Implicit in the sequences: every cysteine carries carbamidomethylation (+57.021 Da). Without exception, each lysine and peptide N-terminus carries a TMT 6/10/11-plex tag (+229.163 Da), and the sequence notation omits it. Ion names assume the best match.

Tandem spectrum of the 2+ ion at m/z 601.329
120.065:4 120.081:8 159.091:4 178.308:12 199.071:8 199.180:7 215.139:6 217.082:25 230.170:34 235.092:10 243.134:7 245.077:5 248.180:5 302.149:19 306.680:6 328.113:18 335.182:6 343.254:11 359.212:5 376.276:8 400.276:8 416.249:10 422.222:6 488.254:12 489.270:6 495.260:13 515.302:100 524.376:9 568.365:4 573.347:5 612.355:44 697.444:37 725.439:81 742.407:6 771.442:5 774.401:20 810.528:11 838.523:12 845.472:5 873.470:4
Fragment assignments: y1 (120.065), internal-LE-CO (215.139), y2-H2O (217.082), tag ion (230.170), y2 (235.092), internal-LE (243.134), internal-ED (245.077), b1 (343.254), b2 (400.276), b3 (515.302), b4 (612.355), a5 (697.444), b5 (725.439), a6 (810.528), b6 (838.523)
Sequences that fit:
1. LGDPLLEDT (confidence 0.99)
Modified residues: only the fixed ones; Monoisotopic mass: 1200.6441 Da; Matched intensity: 65%; Backbone bonds with an ion: 8 of 8; Protein: 4-trimethylaminobutyraldehyde dehydrogenase (Aldh9a1, Q9JLJ2); Residues: 317-325; Organism: Mus musculus; Precursor neutral mass: 1200.643 Da; Termini: one end was not made by the enzyme; Order not shown by the fragments: none

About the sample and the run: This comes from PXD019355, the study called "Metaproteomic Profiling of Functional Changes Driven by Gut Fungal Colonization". Source organism: Mus musculus. Conditions of this sample: material: jejunal tissue. Proteolysis was carried out with trypsin. Mass spectrometer: Orbitrap Fusion Lumos. Fragmentation method: HCD.